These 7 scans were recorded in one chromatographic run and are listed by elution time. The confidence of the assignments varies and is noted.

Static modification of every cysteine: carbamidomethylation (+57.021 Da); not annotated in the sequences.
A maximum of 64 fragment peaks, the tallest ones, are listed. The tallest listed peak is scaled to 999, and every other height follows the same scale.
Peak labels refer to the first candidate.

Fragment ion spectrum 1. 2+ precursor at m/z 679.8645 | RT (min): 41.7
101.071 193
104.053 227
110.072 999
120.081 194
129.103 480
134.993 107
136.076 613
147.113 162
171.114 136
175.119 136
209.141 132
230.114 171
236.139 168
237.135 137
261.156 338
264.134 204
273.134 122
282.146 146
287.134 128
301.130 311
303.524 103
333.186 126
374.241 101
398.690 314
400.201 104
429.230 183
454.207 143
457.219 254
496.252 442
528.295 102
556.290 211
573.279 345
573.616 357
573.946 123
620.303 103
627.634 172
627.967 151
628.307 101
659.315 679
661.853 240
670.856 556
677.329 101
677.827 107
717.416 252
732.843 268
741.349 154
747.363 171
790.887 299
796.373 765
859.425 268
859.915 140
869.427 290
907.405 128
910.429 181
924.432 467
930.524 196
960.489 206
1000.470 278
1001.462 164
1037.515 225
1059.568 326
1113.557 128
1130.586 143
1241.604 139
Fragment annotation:
mz,ion
147.113,y1 +K
261.156,y2 +N
374.241,y3 +I
717.416,y6 +ETL
930.524,y8 +NV
1059.568,y9 +E
129.103,y1-H2O
282.146,b2-H2O
670.856,prec-H2O^2
Proposed peptides:
1) (+42.01)-EKENVETLINK - 0.35

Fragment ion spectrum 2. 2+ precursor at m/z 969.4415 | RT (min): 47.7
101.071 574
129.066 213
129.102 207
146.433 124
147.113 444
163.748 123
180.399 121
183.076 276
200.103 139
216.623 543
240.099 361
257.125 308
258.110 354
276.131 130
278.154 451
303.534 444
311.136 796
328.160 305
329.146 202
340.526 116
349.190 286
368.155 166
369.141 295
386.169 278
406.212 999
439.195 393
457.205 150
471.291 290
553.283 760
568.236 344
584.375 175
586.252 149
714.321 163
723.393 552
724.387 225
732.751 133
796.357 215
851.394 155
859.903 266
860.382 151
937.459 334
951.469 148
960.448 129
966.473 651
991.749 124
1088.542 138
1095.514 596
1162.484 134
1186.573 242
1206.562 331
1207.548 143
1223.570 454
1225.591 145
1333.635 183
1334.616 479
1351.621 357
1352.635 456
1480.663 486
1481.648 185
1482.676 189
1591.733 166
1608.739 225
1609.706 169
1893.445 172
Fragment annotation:
mz,ion
147.113,y1 +K
278.154,y2 +M
349.190,y3 +A
406.212,y4 +G
553.283,y5 +F
723.393,y7 +GL
966.473,y9 +NE
1095.514,y10 +E
1223.570,y11 +Q
1351.621,y12 +Q
1480.663,y13 +E
1608.739,y14 +Q
329.146,b3 +EAQ
457.205,b4 +Q
586.252,b5 +E
129.102,y1-H2O
1333.635,y12-H2O
1334.616,y12-NH3
796.357,y14-NH3^2
859.903,y15-H2O^2
860.382,y15-NH3^2
183.076,b2-H2O
311.136,b3-H2O
439.195,b4-H2O
568.236,b5-H2O
129.066,internal-GA
200.103,internal-AQ
240.099,internal-QE-H2O
257.125,internal-QQ
258.110,internal-QE
328.160,internal-AQQ
368.155,internal-QQE-H2O
386.169,internal-QQE
101.071,imm Q
1352.635,y12 iso1
Proposed peptides:
1) EAQQEQQENEGLFGAMK via the M+1 peak - 0.98
Mods: none
Bond coverage: 12 of 16
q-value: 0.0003

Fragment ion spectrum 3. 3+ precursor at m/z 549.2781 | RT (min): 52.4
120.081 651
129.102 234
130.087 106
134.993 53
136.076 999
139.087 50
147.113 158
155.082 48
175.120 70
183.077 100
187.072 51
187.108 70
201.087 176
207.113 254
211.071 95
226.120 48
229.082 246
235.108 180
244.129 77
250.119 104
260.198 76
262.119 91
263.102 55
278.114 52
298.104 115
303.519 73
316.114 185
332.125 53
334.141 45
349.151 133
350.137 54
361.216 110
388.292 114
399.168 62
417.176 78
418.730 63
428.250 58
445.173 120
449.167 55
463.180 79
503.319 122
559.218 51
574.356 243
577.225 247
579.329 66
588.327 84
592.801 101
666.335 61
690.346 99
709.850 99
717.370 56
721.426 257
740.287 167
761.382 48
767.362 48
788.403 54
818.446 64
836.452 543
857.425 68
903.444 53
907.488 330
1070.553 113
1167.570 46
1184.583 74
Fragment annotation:
mz,ion
175.120,y1 +R
588.327,y4 +NWL
717.370,y5 +E
788.403,y6 +A
903.444,y7 +D
579.329,b6
857.425,b8 +YD
136.076,imm Y
Proposed peptides:
1) HLGITGYDAENWLR via the M+1 peak - 0.85
Mods: none
Bond coverage: 6 of 13
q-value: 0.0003

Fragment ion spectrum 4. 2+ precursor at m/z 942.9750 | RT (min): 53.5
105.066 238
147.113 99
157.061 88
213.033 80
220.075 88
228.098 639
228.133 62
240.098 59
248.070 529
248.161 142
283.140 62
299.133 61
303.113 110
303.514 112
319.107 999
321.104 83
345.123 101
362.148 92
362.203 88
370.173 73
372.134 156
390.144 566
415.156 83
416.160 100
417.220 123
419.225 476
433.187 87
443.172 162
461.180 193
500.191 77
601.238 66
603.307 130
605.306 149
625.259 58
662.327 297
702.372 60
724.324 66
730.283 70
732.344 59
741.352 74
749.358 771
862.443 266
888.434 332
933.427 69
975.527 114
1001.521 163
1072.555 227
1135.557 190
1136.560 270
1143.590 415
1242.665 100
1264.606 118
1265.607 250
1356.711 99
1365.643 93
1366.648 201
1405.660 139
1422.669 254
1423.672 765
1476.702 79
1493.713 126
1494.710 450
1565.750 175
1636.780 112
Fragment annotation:
mz,ion
417.220,y5
603.307,y6 +W
702.372,y7 +V
888.434,y9 +GE
1001.521,y10 +L
1072.555,y11 +A
1143.590,y12 +A
1242.665,y13 +V
1356.711,y14 +N
228.133,b2 +IN
741.352,b7
625.259,b6-NH3
724.324,b7-NH3
1264.606,b13-NH3
1265.607,b13-NH3 iso1
Proposed peptides:
1) INNDANVAALGEVWGGAGR via the M+1 peak - 0.99
Mods: none
Bond coverage: 10 of 18
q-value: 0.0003

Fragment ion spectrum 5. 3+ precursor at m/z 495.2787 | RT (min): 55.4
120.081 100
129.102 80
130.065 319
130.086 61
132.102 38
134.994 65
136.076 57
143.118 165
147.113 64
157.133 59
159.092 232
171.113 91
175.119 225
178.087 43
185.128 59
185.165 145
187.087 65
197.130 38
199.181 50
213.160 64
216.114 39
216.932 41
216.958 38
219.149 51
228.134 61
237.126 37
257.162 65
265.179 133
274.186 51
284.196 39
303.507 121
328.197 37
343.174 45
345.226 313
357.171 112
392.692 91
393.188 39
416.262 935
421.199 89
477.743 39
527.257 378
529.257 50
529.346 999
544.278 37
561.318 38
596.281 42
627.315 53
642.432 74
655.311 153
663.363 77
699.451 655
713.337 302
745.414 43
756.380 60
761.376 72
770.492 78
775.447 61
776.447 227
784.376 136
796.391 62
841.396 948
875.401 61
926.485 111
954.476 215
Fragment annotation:
mz,ion
175.119,y1 +R
274.186,y2 +V
345.226,y3 +A
416.262,y4 +A
529.346,y5 +L
265.179,y5^2
642.432,y6 +I
699.451,y7 +G
770.492,y8 +A
527.257,b5
713.337,b6 +W
357.171,b6^2
784.376,b7 +A
392.692,b7^2
841.396,b8 +G
421.199,b8^2
954.476,b9 +I
477.743,b9^2
257.162,y2-NH3
328.197,y3-NH3
756.380,a7
926.485,a9
143.118,internal-GI-CO
157.133,internal-LA-CO
171.113,internal-GI
185.128,internal-LA
284.196,internal-GIL
159.092,imm W
Proposed peptides:
1) RPSADWAGILAAVR via the M+1 peak - 0.99
Mods: none
Bond coverage: 9 of 13
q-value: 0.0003

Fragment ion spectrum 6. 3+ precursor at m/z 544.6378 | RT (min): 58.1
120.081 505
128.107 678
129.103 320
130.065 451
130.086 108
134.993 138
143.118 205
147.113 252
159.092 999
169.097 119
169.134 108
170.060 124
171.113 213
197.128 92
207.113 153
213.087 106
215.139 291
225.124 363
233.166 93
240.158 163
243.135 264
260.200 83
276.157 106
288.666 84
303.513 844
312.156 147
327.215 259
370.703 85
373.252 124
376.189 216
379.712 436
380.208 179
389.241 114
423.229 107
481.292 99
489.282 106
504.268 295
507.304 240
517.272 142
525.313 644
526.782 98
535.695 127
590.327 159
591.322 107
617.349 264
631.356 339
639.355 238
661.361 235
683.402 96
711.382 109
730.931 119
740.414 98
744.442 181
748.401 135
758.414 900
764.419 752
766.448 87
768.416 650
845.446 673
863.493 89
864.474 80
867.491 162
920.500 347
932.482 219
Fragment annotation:
mz,ion
147.113,y1 +K
276.157,y2 +E
389.241,y3 +L
504.268,y4 +D
617.349,y5 +L
764.419,y6 +F
863.493,y7 +V
920.500,y8 +G
327.215,b3 +RAV
525.313,b5 +PT
711.382,b6 +W
768.416,b7 +G
867.491,b8 +V
129.103,y1-H2O
130.086,y1-NH3
507.304,b5-H2O
683.402,a6
376.189,internal-FLD
120.081,imm F
159.092,imm W
Proposed peptides:
1) RAVPTWGVFLDLEK via the M+1 peak - 0.99
Mods: none
Bond coverage: 10 of 13
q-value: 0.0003

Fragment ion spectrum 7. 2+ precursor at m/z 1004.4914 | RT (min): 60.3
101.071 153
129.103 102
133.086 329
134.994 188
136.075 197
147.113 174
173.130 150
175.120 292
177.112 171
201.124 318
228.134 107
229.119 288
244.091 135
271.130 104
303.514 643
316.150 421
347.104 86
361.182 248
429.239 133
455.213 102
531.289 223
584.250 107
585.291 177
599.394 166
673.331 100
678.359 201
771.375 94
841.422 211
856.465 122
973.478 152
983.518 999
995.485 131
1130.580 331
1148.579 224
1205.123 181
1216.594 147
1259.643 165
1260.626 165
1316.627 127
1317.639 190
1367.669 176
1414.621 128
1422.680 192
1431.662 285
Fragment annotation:
mz,ion
175.120,y1 +R
361.182,y3 +AD
531.289,y5 +GI
678.359,y6 +F
841.422,y7 +Y
1316.627,y11
1431.662,y12 +N(+0.98)
201.124,b2 +TV
316.150,b3 +D
429.239,b4 +L
1367.669,y12-CH4SO
1414.621,y12-NH3
173.130,a2
101.071,imm Q
136.075,imm Y
1317.639,y11 iso1
Proposed peptides:
1) TVDLFN(+0.98)SQM(+15.99)IYFGIADR via the M+1 peak - 0.65
2) TVDLFNSQM(+15.99)IYFGIADR via the M+2 peak - 0.25

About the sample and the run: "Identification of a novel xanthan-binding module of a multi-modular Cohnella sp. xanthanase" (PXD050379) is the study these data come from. The sample material stems from Cohnella sp. A xanthan-degrading Cohnella sp. isolate from spoiled food thickener was grown on LB, glucose mineral medium or xanthan mineral medium. Culture supernatant secretomes (three biological replicates per medium) were compared by label-free proteomics to find xanthan-induced enzymes, leading to the xanthanase CspXan9 and its novel CBM66 xanthan-binding module. Conditions of this sample: strain: 56 VKM B-36720; genome: JAZDQE000000000; material: culture supernatant (secretome); extract: in-gel tryptic digest. Proteolysis was carried out with trypsin. Acquisition details: instrument Q Exactive HF, fragmentation HCD.